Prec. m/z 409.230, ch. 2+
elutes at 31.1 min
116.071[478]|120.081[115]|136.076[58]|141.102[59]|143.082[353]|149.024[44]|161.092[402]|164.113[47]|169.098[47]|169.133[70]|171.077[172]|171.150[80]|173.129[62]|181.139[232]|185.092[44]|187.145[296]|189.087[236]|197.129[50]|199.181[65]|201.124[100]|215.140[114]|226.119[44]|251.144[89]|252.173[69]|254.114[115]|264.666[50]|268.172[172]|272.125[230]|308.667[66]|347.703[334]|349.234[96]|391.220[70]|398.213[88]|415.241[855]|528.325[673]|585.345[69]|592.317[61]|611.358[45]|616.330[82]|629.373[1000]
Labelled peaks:
181.139,y1 +R(+6.02)
268.172,y2 +S
415.241,y3 +F
528.325,y4 +L
264.666,y4²⁺
629.373,y5 +T
189.087,b2 +ST
164.113,y1-NH3
251.144,y2-NH3
398.213,y3-NH3
611.358,y5-H2O
171.077,b2-H2O
272.125,b3-H2O
161.092,a2
187.145,int TL-CO
197.129,int TL-H2O
215.140,int TL
120.081,immonium F
Possible identities:
- STTLFSR(+6.02) - near certain
Mods: a heavy SILAC label on R7
Calculated mass: 816.4437 Da
Matched intensity: 66%
Protein match: ATP-citrate synthase (ACLY, P53396)
Taxon: Homo sapiens

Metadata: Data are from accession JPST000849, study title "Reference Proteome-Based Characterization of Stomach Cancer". Taxonomy: Homo sapiens. Conditions of this sample: strain: MKN-74; material: cells; health: stomach cancer; fraction: fraction 7. Proteolytic enzyme: trypsin. Note that the data were acquired on Q Exactive with HCD fragmentation.